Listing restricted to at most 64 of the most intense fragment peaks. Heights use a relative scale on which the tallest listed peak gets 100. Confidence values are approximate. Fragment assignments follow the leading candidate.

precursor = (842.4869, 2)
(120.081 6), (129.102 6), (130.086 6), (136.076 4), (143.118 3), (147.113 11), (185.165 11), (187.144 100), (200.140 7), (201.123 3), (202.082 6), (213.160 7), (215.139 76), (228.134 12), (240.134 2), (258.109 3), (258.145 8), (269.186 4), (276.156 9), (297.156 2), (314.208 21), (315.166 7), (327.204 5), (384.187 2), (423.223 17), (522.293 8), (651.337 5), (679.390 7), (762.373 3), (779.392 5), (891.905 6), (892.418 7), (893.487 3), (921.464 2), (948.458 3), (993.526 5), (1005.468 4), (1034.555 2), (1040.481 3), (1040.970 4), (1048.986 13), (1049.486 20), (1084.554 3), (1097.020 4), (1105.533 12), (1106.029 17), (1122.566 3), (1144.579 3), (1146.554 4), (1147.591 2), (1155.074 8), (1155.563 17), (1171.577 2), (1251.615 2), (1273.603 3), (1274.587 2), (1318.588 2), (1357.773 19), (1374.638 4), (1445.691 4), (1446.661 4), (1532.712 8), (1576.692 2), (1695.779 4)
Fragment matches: y12 at 1357.773 | b2 at 228.134 | y1 at 147.113 | y2 at 276.156 | y2-H2O at 258.145 | a2 at 200.140 | y12^2 at 679.390 | y1-NH3 at 130.086 | y1-H2O at 129.102 | b3 at 327.204 | y9 at 1034.555 | y8 at 921.464
Candidate: NLVPLLLAPENLVEK with a sodium ion in place of a proton (+21.982 Da) (unlocalised)
Confidence: 40%
Next best: -

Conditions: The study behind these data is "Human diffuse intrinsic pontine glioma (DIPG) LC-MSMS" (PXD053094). Organism: Homo sapiens. Recorded for this sample: material: anti-Flag immunoprecipitate from whole-cell lysate; extract: Flag affinity pull-down, SDS-PAGE gel bands. The protease here was trypsin. The instrument in this experiment was Q Exactive HF; ions were fragmented by HCD.